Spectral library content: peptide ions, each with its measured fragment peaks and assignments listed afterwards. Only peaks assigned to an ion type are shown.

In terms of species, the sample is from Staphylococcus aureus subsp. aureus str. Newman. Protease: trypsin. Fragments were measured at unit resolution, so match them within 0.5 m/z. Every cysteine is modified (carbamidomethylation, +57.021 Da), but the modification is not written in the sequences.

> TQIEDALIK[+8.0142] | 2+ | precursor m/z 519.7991
(809.6 m/z, 100) (y7); (696.5 m/z, 32) (y6); (510.5 m/z, 30) (prec-H2O 2+); (230.1 m/z, 25) (b2);
(343.2 m/z, 7) (b3); (213.1 m/z, 7) (b2-NH3); (567.4 m/z, 5) (y5); (460.4 m/z, 5) (y8-H2O 2+);
(884.6 m/z, 4) (b8); (444.4 m/z, 4) (a4); (469.4 m/z, 3) (y8 2+); (452.4 m/z, 3) (y4);
(771.5 m/z, 3) (b7); (866.5 m/z, 2) (b8-H2O)
Match confidence: 99%